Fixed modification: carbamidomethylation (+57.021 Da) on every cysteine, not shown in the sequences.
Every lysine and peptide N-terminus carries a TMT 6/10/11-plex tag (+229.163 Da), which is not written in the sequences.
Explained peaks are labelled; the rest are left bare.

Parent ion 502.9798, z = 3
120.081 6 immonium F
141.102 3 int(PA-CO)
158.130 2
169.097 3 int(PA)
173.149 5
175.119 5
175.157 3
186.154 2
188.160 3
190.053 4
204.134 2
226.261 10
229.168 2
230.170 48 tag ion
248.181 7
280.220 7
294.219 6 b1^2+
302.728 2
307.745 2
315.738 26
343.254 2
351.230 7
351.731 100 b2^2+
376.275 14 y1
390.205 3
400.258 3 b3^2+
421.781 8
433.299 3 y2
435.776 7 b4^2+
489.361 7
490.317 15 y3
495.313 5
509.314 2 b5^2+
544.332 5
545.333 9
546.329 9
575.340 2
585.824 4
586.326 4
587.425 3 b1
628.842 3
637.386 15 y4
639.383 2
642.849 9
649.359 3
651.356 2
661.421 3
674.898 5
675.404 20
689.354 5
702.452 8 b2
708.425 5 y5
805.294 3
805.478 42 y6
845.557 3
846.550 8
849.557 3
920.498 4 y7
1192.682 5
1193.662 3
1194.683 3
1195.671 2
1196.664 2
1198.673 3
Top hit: KDPAFGGK
Chance of being right: 0.99
Competing matches: none in contention
Mods: only the fixed ones
Formula: C61[13C]12H118N13[15N]3O17
Explained intensity: 55%
From protein: Nuclear receptor corepressor 1 (NCOR1, O75376)
Stretches of unproven order: none

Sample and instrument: Organism(s): Homo sapiens. Recorded for this sample: strain: SaOS-2; material: osteosarcoma cells; tmt mix: MST4 overexpression and empty vector control, three replicates each. Cleavage enzyme: trypsin. Fragmentation was carried out by HCD, with Orbitrap Fusion as the instrument.